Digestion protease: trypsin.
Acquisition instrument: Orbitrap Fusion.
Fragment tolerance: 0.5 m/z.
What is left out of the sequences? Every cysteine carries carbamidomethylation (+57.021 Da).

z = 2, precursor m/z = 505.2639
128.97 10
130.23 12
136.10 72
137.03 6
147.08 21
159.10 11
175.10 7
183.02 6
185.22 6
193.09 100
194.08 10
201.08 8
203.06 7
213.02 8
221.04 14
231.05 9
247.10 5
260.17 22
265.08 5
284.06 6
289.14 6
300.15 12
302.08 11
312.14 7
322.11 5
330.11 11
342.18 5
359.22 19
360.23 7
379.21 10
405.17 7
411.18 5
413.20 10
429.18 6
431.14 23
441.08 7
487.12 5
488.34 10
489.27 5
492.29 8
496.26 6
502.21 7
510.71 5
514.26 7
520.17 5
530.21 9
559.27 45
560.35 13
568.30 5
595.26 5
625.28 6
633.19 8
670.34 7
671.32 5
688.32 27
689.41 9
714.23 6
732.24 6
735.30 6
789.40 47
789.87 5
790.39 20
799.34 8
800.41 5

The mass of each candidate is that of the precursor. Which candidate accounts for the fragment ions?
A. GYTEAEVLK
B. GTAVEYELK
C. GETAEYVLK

Answer: A, GYTEAEVLK. Totals of matched b and y ions: 9 for A, 3 for B and 4 for C.

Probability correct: 99%
Peak labels: 147.08 is y(1), 260.17 is y(2), 359.22 is y(3), 488.34 is y(4), 559.27 is y(5), 688.32 is y(6), 789.40 is y(7), 221.04 is b(2), 322.11 is b(3), 128.97 is y(1)-H2O, 342.18 is y(3)-NH3, 670.34 is y(6)-H2O, 203.06 is b(2)-H2O, 633.19 is b(6)-H2O, 732.24 is b(7)-H2O, 193.09 is a(2), 496.26 is precursor-H2O^2, 136.10 is immonium Y, 560.35 is y(5) M+1, 689.41 is y(6) M+1